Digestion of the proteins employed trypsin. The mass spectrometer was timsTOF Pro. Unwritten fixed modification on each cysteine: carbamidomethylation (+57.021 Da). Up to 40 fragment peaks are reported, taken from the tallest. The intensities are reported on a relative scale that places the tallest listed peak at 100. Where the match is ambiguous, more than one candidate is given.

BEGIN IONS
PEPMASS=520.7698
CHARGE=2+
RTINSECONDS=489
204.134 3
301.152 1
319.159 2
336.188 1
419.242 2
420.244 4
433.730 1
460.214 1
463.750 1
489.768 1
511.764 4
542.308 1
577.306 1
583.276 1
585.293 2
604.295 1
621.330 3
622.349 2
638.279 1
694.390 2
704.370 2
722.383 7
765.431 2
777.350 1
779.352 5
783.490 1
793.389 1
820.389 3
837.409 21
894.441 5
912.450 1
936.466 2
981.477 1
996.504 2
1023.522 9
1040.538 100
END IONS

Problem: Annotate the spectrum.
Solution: 204.134 = y2 | 301.152 = y3-H2O | 319.159 = y3 | 419.242 = b3 | 511.764 = precursor-H2O^2 | 604.295 = y6-H2O | 621.330 = b5 | 694.390 = a6 | 704.370 = b6-H2O | 722.383 = b6 | 820.389 = b7-NH3 | 837.409 = b7 | 894.441 = b8 | 1040.538 = precursor

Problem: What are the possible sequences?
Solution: RYVTTTDGK 99%